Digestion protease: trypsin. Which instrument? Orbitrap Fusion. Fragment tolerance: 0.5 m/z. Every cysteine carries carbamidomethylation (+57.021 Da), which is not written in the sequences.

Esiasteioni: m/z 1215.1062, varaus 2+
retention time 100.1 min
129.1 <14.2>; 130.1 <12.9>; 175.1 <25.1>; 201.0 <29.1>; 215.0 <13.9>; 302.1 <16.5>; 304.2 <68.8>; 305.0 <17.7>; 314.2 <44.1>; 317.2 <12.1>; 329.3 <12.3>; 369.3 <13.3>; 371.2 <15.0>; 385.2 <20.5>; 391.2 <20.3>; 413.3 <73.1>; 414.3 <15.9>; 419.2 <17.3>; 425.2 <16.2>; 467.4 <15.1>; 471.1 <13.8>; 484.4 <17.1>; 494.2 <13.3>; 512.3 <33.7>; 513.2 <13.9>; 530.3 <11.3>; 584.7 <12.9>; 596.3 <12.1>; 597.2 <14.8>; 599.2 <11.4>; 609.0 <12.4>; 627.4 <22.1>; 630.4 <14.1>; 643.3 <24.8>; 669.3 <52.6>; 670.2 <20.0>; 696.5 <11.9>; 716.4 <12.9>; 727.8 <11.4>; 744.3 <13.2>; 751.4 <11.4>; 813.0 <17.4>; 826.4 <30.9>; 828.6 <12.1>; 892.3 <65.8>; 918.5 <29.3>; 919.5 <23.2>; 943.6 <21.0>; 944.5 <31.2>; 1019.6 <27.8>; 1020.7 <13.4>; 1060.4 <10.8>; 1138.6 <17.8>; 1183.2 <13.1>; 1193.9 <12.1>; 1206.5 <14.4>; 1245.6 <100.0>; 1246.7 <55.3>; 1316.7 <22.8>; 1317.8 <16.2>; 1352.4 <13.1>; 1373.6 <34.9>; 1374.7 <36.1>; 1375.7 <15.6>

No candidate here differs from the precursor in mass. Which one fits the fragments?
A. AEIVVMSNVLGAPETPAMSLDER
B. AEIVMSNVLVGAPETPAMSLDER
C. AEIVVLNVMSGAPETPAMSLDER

Answer: A
Match counts for b and y ions: 15 for A, 12 for B and 12 for C.

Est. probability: 0.99
Peak identities: y1+ +R at 175.1, y2+ +E at 304.2, y3+ +D at 419.2, y8+ at 918.5, y9+ +T at 1019.6, y11+ +PE at 1245.6, y12+ +A at 1316.7, y13+ +G at 1373.6, b2+ +AE at 201.0, b3+ +I at 314.2, b4+ +V at 413.3, b5+ +V at 512.3, b6+ +M at 643.3, b9+ +SNV at 943.6, b5-H2O+ at 494.2, b8-H2O+ at 826.4, a4+ at 385.2, a5+ at 484.4, b4+ iso1 at 414.3, b5+ iso1 at 513.2, y9+ iso1 at 1020.7, y11+ iso1 at 1246.7, y12+ iso1 at 1317.8, y13+ iso1 at 1374.7